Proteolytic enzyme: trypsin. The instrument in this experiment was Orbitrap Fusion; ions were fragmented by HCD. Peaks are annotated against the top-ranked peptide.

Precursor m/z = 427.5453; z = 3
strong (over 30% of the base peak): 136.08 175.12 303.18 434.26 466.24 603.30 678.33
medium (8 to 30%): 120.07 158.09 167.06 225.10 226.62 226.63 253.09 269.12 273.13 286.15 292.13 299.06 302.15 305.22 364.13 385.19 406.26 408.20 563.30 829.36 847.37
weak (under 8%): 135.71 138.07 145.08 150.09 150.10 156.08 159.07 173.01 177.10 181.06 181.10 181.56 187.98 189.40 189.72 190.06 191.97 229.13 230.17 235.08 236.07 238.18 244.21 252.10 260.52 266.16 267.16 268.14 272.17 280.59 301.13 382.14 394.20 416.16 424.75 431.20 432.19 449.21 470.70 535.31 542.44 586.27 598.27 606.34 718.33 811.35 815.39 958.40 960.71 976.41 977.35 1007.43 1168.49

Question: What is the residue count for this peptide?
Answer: Number of residues: 7.

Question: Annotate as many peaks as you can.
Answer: 136.08 (imm Y); 158.09 (y_1-NH3); 175.12 (y_1); 225.10 (int. DH-CO); 253.09 (int. DH); 273.13 (int. HY-CO); 286.15 (y_2-NH3); 292.13 (int. YQ); 301.13 (int. HY); 302.15 (y_4^2); 303.18 (y_2); 305.22 (cleaved tag); 364.13 (int. EDH-H2O); 382.14 (int. EDH); 406.26 (a_1); 408.20 (b_4^2); 416.16 (int. DHY); 434.26 (b_1); 449.21 (y_3-NH3); 466.24 (y_3); 535.31 (a_2); 563.30 (b_2); 586.27 (y_4-NH3); 603.30 (y_4); 678.33 (b_3); 718.33 (y_5); 815.39 (b_4); 829.36 (y_6-H2O); 847.37 (y_6)

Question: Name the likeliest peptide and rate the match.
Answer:
#1 (tmtpro)-EEDHYQR - 99%